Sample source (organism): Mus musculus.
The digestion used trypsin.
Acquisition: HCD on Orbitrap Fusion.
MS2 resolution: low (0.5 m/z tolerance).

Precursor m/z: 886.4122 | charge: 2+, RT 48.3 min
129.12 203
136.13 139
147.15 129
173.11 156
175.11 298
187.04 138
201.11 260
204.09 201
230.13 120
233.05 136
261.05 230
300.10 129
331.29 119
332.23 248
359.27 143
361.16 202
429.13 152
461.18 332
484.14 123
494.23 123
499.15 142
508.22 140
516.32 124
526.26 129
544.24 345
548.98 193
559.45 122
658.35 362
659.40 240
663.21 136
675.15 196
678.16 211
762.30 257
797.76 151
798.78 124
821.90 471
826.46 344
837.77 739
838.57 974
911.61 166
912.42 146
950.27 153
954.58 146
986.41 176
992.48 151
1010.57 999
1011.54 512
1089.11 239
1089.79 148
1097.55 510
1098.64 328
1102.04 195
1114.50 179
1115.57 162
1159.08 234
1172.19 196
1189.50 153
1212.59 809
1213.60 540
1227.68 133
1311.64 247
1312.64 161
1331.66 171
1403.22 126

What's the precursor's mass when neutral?
1770.810 Da, i.e. (m/z − 1.00728) × 2.

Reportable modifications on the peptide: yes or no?
No, there is none to report.

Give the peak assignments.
{"y1 +R": 175.11, "y3 +GE": 361.16, "y6 +PSL": 658.35, "y8 +PA": 826.46, "y10 +PS": 1010.57, "y11 +S": 1097.55, "y12 +D": 1212.59, "y13 +V": 1311.64, "b2 +ME": 261.05, "b3 +A": 332.23, "b4 +E": 461.18, "b6 +VD": 675.15, "b7 +S": 762.30, "b11": 1114.50, "y5-NH3": 544.24, "y10-H2O": 992.48, "a2": 233.05, "y10 M+1": 1011.54, "y11 M+1": 1098.64, "y12 M+1": 1213.60, "y13 M+1": 1312.64}

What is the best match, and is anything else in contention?
MEAEVDSPSPAPSLGER
Confidence: high, 99%
Could also be: n/a

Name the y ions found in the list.
y1, y3, y6, y8, y10, y11, y12 and y13.

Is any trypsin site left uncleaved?
No site was missed.